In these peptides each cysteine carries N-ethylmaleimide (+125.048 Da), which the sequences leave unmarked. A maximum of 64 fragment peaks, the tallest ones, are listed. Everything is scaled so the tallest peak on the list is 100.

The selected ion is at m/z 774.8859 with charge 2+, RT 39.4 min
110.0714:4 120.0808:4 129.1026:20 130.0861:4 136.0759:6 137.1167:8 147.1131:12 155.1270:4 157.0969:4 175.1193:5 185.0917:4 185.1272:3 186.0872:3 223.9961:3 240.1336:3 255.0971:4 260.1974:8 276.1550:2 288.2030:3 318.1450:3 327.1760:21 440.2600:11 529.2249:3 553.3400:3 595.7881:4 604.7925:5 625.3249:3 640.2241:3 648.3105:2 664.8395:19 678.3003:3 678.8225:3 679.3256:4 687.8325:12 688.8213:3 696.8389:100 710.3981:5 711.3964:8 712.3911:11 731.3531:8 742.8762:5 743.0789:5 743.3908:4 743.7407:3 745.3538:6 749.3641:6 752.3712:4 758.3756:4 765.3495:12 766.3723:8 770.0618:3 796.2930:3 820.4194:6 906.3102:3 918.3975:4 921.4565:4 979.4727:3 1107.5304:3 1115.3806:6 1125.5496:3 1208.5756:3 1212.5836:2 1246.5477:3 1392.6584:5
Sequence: GVPSTQDDM(ox)DKVLK
Match confidence: very high
Modified residues: oxidation on M9 | Elemental formula: C64H109N17O25S | Calculated mass: 1547.7501 Da | Bonds covered: 7 of 13 | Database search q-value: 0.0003 | Species: Drosophila melanogaster | Residues the ladder does not order: G1-V2, D7-V12
Ion assignments:
110.0714 4 ?
120.0808 4 ?
129.1026 20 a2
130.0861 4 y1-NH3
136.0759 6 ?
137.1167 8 ?
147.1131 12 y1
155.1270 4 ?
157.0969 4 b2
175.1193 5 ?
185.0917 4 int. PS
185.1272 3 ?
186.0872 3 ?
223.9961 3 ?
240.1336 3 ?
255.0971 4 ?
260.1974 8 y2
276.1550 2 ?
288.2030 3 ?
318.1450 3 ?
327.1760 21 ?
440.2600 11 ?
529.2249 3 int. PSTQD
553.3400 3 ?
595.7881 4 y10-H2O++
604.7925 5 y10++
625.3249 3 ?
640.2241 3 ?
648.3105 2 y11++
664.8395 19 y12-CH4SO++
678.3003 3 ?
678.8225 3 ?
679.3256 4 ?
687.8325 12 y12-H2O++
688.8213 3 ?
696.8389 100 y12++
710.3981 5 ?
711.3964 8 ?
712.3911 11 ?
731.3531 8 ?
742.8762 5 prec-CH4SO++
743.0789 5 ?
743.3908 4 ?
743.7407 3 ?
745.3538 6 ?
749.3641 6 ?
752.3712 4 ?
758.3756 4 ?
765.3495 12 ?
766.3723 8 prec-NH3++
770.0618 3 ?
796.2930 3 ?
820.4194 6 ?
906.3102 3 ?
918.3975 4 ?
921.4565 4 ?
979.4727 3 y8
1107.5304 3 y9
1115.3806 6 ?
1125.5496 3 ?
1208.5756 3 y10
1212.5836 2 ?
1246.5477 3 ?
1392.6584 5 y12

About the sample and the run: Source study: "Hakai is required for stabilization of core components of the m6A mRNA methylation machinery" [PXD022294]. Sample source (organism): Drosophila melanogaster. Experimental condition: strain: S2R+; material: cells; silac mix: Hakai knockdown (heavy) vs lacZ control knockdown (light), forward. Proteolysis: trypsin. Spectra from Q Exactive Plus, fragmentation method HCD.